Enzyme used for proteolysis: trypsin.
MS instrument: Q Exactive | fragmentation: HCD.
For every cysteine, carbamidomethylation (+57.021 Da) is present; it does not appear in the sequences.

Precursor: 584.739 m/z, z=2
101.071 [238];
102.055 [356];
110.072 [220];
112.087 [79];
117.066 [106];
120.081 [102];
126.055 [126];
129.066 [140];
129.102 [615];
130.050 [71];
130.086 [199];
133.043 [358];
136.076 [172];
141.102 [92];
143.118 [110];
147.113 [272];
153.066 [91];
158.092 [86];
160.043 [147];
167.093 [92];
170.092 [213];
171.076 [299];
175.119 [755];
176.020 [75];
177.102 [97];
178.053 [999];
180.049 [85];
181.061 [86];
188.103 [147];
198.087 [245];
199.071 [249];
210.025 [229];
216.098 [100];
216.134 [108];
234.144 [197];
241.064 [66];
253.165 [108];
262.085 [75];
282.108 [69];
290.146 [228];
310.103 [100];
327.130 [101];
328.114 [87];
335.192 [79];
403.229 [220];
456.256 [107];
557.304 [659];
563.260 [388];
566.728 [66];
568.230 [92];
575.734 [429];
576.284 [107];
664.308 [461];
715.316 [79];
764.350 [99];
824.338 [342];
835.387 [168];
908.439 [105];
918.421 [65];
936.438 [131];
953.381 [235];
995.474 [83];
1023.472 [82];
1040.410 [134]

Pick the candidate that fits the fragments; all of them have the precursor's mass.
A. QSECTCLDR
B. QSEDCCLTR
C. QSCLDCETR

A, QSECTCLDR. Compare the matched b and y ions: 9 for A, 5 for B and 4 for C.

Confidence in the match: 0.99
Ions assigned: 175.119 (y1) | 290.146 (y2) | 403.229 (y3) | 563.260 (y4) | 664.308 (y5) | 824.338 (y6) | 953.381 (y7) | 1040.410 (y8) | 216.098 (b2) | 158.092 (y1-NH3) | 198.087 (b2-H2O) | 199.071 (b2-NH3) | 327.130 (b3-H2O) | 328.114 (b3-NH3) | 101.071 (a1) | 188.103 (a2) | 575.734 (precursor-H2O 2+) | 102.055 (imm E) | 112.087 (imm R-NH3) | 133.043 (imm C(cam))